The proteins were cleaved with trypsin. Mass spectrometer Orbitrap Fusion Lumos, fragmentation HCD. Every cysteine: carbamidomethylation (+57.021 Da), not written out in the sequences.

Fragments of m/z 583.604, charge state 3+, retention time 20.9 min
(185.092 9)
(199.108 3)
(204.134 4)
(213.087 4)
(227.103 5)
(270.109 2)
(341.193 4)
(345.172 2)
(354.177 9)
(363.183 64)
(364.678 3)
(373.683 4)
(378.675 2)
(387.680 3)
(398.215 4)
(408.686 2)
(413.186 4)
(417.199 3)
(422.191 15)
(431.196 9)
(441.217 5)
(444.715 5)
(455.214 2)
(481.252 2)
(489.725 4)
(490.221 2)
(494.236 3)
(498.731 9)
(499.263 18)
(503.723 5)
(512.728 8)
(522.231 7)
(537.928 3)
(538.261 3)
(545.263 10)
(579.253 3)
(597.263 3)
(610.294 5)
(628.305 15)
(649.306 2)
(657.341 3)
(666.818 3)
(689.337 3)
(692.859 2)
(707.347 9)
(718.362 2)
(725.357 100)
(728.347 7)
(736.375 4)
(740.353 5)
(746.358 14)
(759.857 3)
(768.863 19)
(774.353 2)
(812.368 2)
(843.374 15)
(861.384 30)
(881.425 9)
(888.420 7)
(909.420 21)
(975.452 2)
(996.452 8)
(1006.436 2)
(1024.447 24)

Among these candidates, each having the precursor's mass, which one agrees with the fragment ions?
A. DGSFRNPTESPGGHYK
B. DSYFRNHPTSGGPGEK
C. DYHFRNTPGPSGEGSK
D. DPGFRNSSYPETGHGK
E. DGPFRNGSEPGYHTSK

D
How many b and y ions does each candidate match? 3 for A, 0 for B, 0 for C, 21 for D and 3 for E.

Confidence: 0.99
Labelled peaks:
185.092,a_2
199.108,int(PE-CO)
204.134,y_2
213.087,b_2
227.103,int(PE)
270.109,b_3
341.193,y_3
354.177,y_7-H2O++
363.183,y_7++
378.675,b_7-H2O++
387.680,b_7++
398.215,y_4
422.191,b_8-H2O++
431.196,b_8++
444.715,y_8++
481.252,y_5-H2O
499.263,y_5
503.723,b_9-H2O++
512.728,b_9++
522.231,int(PETGH)
545.263,y_15+++
579.253,int(PETGHG)
610.294,y_6-H2O
628.305,y_6
666.818,y_12++
707.347,y_7-H2O
725.357,y_7
740.353,y_13++
746.358,a_7
759.857,y_14-H2O++
768.863,y_14++
774.353,b_7
843.374,b_8-H2O
861.384,b_8
888.420,y_8
975.452,y_9
996.452,a_9
1006.436,b_9-H2O
1024.447,b_9